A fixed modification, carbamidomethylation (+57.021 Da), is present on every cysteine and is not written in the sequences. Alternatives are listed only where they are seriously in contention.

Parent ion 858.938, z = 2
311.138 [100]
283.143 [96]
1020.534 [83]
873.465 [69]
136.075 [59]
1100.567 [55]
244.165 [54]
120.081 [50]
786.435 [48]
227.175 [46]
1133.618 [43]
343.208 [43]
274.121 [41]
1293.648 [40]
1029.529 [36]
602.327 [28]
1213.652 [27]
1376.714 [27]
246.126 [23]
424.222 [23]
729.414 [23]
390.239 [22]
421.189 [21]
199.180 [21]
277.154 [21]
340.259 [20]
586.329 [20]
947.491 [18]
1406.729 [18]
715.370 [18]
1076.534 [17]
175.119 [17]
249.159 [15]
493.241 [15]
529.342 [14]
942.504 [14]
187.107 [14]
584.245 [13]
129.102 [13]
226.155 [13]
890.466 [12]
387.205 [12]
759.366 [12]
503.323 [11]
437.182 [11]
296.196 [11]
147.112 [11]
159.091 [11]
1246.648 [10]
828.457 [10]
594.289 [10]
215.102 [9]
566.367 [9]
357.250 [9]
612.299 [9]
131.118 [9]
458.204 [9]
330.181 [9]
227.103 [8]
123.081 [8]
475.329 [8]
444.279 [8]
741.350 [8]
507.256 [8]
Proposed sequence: FYLCLFSGPSTSLPK
Certainty: secure
Other candidates: -
Formula: C81H121N17O22S
Monoisotopic mass: 1715.8593 Da
Share of listed intensity explained: 58%
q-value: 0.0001
From protein: 18S rRNA (guanine-N(7))-methyltransferase (Bud23, Q9CY21)
Protein's organism: Mus musculus
Observed mass: 1715.861 Da
Order taken from the database: F1-Y2, P9-T11
Ion assignments:
imm. F: 120.08
y1-18: 129.10
imm. Y: 136.08
y1: 147.11
y2-18: 226.16
y2: 244.17
int. LC-28: 246.13
int. YL-28: 249.16
int. LC: 274.12
int. YL: 277.15
a2: 283.14
b2: 311.14
y3: 357.25
int. LCL: 387.21
int. CLF: 421.19
b3: 424.22
int. YLC: 437.18
y4: 444.28
y7: 729.41
y8: 786.44
y9: 873.47
y10: 1020.53
y11: 1133.62
y12: 1293.65
y13: 1406.73
Probably mixed in: LLIYLASNLESGVPAR [z=2] - y1 175.12, b2 227.18, b3 340.26, y3 343.21, b4 503.32, y6 586.33, y7 715.37, y8 828.46, y9 942.50, y10 1029.53, y11 1100.57, y12 1213.65, y13 1376.71

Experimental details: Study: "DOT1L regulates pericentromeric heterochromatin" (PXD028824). The specimen is from Mus musculus. Recorded for this sample: material: embryonic stem cells. The digestion used trypsin. Spectrometer: Q Exactive Plus.